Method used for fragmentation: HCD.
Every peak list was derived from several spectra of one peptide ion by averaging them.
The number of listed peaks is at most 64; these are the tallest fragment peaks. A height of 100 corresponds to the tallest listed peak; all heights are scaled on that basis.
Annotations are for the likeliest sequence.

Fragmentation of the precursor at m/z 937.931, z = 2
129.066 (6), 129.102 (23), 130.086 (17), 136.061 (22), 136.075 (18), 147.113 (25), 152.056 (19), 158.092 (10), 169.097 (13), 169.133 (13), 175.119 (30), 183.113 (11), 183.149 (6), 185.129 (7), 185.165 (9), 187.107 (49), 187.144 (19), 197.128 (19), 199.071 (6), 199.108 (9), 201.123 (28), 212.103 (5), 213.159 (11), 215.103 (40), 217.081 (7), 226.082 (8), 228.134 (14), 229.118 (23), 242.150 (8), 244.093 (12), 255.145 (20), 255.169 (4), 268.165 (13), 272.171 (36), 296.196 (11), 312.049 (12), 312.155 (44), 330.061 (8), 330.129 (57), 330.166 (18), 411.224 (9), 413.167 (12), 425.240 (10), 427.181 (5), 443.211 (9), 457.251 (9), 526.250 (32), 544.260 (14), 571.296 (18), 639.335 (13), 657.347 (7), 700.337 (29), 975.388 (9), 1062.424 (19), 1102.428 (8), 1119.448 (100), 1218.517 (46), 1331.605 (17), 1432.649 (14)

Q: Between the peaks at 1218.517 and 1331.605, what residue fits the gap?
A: The peaks are 113.088 apart, matching leucine or isoleucine (L/I) with residue mass 113.084.

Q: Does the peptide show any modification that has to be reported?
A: The answer is yes: carbamidomethylation on C10.

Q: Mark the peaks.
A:
m/z 175.119: y(1)
m/z 272.171: y(2)
m/z 457.251: y(4)
m/z 571.296: y(5)
m/z 700.337: y(6)
m/z 975.388: y(8)
m/z 1062.424: y(9)
m/z 1119.448: y(10)
m/z 1218.517: y(11)
m/z 1331.605: y(12)
m/z 1432.649: y(13)
m/z 215.103: b(2)
m/z 330.129: b(3)
m/z 443.211: b(4)
m/z 544.260: b(5)
m/z 657.347: b(6)
m/z 158.092: y(1)-17
m/z 255.145: y(2)-17
m/z 1102.428: y(10)-17
m/z 526.250: b(5)-18
m/z 639.335: b(6)-18
m/z 187.107: a(2)
m/z 185.165: int LV-28
m/z 201.123: int DL-28
m/z 213.159: int LV
m/z 226.082: int EN-18
m/z 229.118: int DL
m/z 244.093: int EN
m/z 312.155: int DLT-18
m/z 330.166: int DLT

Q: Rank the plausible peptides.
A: DVDLTLVGSC(cam)DENGQPR
Match confidence: 99%

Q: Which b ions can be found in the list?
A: b2, b3, b4, b5 and b6.

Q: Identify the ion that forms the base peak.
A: mz=1119.448; ion=y(10); description=the last 10 residues (GSCDENGQPR), charge 1+